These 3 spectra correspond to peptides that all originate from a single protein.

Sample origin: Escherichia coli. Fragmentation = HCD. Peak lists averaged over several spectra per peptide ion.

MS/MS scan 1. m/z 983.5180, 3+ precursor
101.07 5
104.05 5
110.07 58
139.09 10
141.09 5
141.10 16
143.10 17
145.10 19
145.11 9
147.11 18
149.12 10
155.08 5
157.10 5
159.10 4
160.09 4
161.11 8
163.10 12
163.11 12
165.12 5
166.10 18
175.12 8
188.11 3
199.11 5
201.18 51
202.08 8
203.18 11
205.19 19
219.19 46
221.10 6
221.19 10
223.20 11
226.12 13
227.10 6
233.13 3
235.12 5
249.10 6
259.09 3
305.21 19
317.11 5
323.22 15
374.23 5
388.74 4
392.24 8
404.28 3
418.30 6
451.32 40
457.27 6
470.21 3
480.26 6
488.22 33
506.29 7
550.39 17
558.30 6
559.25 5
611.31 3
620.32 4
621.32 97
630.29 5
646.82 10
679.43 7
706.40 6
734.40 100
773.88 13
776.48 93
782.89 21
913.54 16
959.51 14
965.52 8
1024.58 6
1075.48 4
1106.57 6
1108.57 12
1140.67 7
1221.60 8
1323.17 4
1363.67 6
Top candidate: (+304.21)-SNDIPGAFDAANSMLVQHPEVK(+304.21)
Estimated confidence: high, 99%
Peak annotations: 734.40 [b4], 621.32 [b3], 776.48 [y4], 110.07 [H immonium], 451.32 [y1], 488.22 [int PGAFD], 305.21 [intact tag], 550.39 [y2], 913.54 [y5], 959.51 [b7], 226.12 [int PGA], 1221.60 [b9], 392.24 [b1], 202.08 [int NS], 1140.67 [y7], 679.43 [y3], 506.29 [b2], 1024.58 [y6-NH3], 1363.67 [b11], 1106.57 [b8], 457.27 [y5++], 706.40 [a4], 227.10 [int PE], 104.05 [M immonium], 559.25 [int PGAFDA], 155.08 [int PG], 101.07 [Q immonium], 199.11 [int PE-CO], 235.12 [int HP], 388.74 [y4++]

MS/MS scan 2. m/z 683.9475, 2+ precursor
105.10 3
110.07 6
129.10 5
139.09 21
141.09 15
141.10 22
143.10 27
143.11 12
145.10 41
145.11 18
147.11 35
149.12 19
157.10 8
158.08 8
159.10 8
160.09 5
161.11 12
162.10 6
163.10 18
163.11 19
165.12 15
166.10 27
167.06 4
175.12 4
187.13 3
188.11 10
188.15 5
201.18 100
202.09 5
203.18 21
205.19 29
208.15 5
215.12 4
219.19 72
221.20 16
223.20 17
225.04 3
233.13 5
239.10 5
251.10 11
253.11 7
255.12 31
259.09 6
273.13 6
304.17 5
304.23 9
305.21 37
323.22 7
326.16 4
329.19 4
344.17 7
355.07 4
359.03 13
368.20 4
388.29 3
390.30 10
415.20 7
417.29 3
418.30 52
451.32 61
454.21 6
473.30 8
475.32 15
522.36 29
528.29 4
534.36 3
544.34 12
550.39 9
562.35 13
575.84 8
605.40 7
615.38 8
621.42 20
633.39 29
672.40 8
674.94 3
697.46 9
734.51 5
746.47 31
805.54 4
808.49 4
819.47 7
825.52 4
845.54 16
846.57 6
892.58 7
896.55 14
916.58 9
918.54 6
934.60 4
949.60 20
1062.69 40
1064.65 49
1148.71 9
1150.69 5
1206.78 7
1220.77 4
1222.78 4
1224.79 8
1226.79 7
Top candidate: (+304.21)-LGSAIVAK(+304.21)
Estimated confidence: high, 99%
Peak annotations: 451.32 [y1], 418.30 [b1], 305.21 [intact tag], 746.47 [b5], 522.36 [y2], 633.39 [b4], 621.42 [y3], 949.60 [y7], 845.54 [b6], 475.32 [b2], 562.35 [b3], 544.34 [b3-H2O], 390.30 [a1], 916.58 [b7], 615.38 [b4-H2O], 605.40 [a4], 892.58 [y6], 734.51 [y4], 805.54 [y5], 329.19 [int GSAI], 674.94 [precursor-H2O++], 534.36 [a3]

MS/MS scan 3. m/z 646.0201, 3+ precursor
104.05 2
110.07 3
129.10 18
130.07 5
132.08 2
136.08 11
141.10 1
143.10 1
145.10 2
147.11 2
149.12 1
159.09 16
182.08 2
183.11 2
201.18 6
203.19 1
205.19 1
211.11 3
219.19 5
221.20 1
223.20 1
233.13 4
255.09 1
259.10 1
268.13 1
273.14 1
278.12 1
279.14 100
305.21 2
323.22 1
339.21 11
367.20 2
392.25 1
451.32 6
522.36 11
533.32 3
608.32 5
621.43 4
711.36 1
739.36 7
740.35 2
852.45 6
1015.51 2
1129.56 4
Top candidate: (+304.21)-SSEMLYNWVAK(+304.21)
Estimated confidence: high, 99%
Peak annotations: 159.09 [W immonium], 136.08 [Y immonium], 522.36 [y2], 739.36 [b4], 852.45 [b5], 451.32 [y1], 608.32 [b3], 621.43 [y3], 1129.56 [b7], 1015.51 [b6], 104.05 [M immonium], 305.21 [intact tag], 392.25 [b1], 711.36 [a4]

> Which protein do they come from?
L-arabinose-binding periplasmic protein (araF, P02924).

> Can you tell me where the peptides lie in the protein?
LGSAIVAK (93-100), SNDIPGAFDAANSMLVQHPEVK (199-220), SSEMLYNWVAK (286-296).

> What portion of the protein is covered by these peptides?
Residue count: 41 covered of 329 total (12%).